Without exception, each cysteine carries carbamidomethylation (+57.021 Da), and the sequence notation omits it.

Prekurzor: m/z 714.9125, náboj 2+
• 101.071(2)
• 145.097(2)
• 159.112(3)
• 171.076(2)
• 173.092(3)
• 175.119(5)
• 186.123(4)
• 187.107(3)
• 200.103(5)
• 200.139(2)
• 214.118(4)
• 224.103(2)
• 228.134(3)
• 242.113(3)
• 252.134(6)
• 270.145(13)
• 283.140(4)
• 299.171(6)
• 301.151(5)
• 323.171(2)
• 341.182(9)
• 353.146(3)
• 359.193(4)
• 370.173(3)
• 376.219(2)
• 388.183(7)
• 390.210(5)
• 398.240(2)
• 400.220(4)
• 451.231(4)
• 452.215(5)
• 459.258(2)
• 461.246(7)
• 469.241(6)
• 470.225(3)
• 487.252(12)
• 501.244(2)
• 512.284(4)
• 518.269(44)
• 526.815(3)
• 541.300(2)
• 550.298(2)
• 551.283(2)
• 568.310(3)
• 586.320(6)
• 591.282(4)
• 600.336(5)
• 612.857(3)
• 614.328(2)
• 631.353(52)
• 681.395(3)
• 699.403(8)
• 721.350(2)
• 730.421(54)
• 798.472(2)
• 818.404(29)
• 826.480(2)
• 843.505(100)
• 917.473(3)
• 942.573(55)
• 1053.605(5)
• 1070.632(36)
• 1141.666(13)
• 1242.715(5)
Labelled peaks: y1 = 175.119 | y3 = 390.210 | y4 = 461.246 | y5 = 518.269 | y6 = 631.353 | y7 = 730.421 | y8 = 843.505 | y9 = 942.573 | y10 = 1070.632 | y11 = 1141.666 | y12 = 1242.715 | b2 = 187.107 | b4 = 359.193 | b5 = 487.252 | b6 = 586.320 | b7 = 699.403 | b8 = 798.472 | y5-NH3 = 501.244 | y6-NH3 = 614.328 | y8-NH3 = 826.480 | y10-NH3 = 1053.605 | y10-H2O^2+ = 526.815 | y12-H2O^2+ = 612.857 | b3-H2O = 270.145 | b4-H2O = 341.182 | b5-H2O = 469.241 | b5-NH3 = 470.225 | b6-H2O = 568.310 | b7-H2O = 681.395 | a2 = 159.112 | a5 = 459.258 | int. TA-CO = 145.097 | int. TA = 173.092 | int. AQ = 200.103 | int. QV-CO = 200.139 | int. QV = 228.134 | int. TAQ-H2O = 283.140 | int. AQV = 299.171 | int. TAQ = 301.151 | int. STAQ = 388.183 | int. TAQV = 400.220 | Q immonium = 101.071
Match: VSTAQVLVIGATNR
P(correct): 0.99
Chemical formula: C61H109N19O20; Mass error: +0.6 ppm; Intensity explained: 84%; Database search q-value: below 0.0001; Source protein: Inactive ATP-dependent zinc metalloprotease FTSHI 4 (KIW84_051984, A0A9D4WMH4); Residues: 439-452; Observed mass: 1427.810 Da; Order taken from the database: V1-S2, T12-N13
Looks chimeric with: NVANLVPPYDQAK (2+, m/z 714.88): b2 = 214.118 | b5 = 512.284 | y6 = 721.350 | y7 = 818.404 | y8 = 917.473

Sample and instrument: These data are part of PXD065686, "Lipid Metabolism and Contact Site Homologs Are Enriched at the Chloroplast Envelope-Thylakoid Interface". The specimen is from Lathyrus oleraceus. Sample details: material: chloroplast membrane fraction; extract: sucrose gradient membrane fraction, in-gel tryptic digest. For digestion, trypsin was used. The measurements were made on Orbitrap Eclipse.